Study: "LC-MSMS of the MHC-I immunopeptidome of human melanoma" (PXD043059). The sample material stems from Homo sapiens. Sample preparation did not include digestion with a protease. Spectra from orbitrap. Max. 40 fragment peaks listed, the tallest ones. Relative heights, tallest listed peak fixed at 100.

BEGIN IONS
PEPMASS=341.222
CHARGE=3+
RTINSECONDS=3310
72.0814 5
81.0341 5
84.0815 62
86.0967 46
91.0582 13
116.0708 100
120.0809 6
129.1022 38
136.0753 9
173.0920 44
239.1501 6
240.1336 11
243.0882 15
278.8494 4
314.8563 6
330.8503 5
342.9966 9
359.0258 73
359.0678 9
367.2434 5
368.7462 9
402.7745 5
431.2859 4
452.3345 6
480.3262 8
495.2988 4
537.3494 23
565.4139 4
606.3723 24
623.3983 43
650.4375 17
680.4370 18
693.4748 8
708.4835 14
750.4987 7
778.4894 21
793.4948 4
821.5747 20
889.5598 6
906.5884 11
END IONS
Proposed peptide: KQIPRILGP
Confidence in the match: 0.98
Not ruled out: none
PTMs: none
Elemental formula: C47H84N14O11
Explained intensity: 55%
Bonds covered: 4 of 8
Source protein: Large ribosomal subunit protein uL1 (RPL10A, P62906)
Position in protein: 118-126
Stretches of unproven order: K1-R5
Fragment matches:
  84.08 immonium K-NH3
  86.10 immonium L/I
  116.07 y1
  120.08 b2-H2O(2+)
  173.09 y2
  239.15 b2-H2O
  240.13 b2-NH3
  367.24 IPR internal
  368.75 b6(2+)
  480.33 IPRI internal
  537.35 PRILG internal
  606.37 b5-NH3
  623.40 b5
  889.56 b8-NH3
  906.59 b8